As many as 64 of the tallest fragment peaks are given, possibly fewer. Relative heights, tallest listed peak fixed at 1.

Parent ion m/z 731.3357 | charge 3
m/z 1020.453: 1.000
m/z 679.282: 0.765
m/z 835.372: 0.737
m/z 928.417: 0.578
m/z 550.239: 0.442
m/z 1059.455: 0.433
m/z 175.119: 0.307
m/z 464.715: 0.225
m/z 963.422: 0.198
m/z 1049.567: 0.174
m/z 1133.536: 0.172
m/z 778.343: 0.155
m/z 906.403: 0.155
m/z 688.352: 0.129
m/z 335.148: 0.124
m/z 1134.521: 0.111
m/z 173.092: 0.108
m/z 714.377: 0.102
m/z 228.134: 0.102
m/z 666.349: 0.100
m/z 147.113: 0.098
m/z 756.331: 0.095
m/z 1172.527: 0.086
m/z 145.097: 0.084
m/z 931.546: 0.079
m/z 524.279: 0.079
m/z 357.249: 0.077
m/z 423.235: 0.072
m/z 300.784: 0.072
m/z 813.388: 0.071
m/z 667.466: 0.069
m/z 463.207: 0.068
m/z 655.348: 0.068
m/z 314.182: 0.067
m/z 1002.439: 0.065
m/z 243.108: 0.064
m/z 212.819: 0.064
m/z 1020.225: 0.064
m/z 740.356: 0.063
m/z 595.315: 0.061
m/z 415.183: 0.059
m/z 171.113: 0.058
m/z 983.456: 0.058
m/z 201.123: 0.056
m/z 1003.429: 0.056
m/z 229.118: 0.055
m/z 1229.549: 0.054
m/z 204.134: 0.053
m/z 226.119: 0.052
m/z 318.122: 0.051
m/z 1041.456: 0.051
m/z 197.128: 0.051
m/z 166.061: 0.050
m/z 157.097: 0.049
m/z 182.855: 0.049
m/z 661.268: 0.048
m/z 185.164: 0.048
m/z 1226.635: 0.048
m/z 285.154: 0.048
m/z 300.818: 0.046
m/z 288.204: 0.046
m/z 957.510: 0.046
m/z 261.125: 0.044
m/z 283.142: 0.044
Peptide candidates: {"TAIHTAAM(ox)DMLGGAGVESQC(cam)R": "very high"}
Mods: oxidation on M8 and carbamidomethylation on C20
Chemical formula: C87H146N28O32S3
Cleavages seen: 18 of 20
Peak assignments:
ion	m/z
y10	1020.45
y5	679.28
y7	835.37
b9	928.42
y4	550.24
b10	1059.46
y1	175.12
b9(2+)	464.72
y9	963.42
y11	1133.54
y6	778.34
y8	906.40
y2	335.15
b2	173.09
int LGG	228.13
b7	666.35
b11	1172.53
a2	145.10
b5	524.28
b4	423.24
b8	813.39
y3	463.21
y10-H2O	1002.44
int GGAG	243.11
b6	595.32
int LG	171.11
int VE-CO	201.12
y10-NH3	1003.43
int VE	229.12
b12	1229.55
y2-NH3	318.12
b10-H2O	1041.46
int GV	157.10
y5-H2O	661.27
int GAGV	285.15

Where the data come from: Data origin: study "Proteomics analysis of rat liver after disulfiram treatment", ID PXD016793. Biological source: Rattus norvegicus. Sample conditions: strain: Sprague-Dawley; material: liver; treatment: none (standard diet alone); dose: 0 mg/kg body weight; medium: standard diet; time: 12 weeks. Protein cleavage by trypsin. Mass spectrometer: Q Exactive. Fragmentation method: HCD.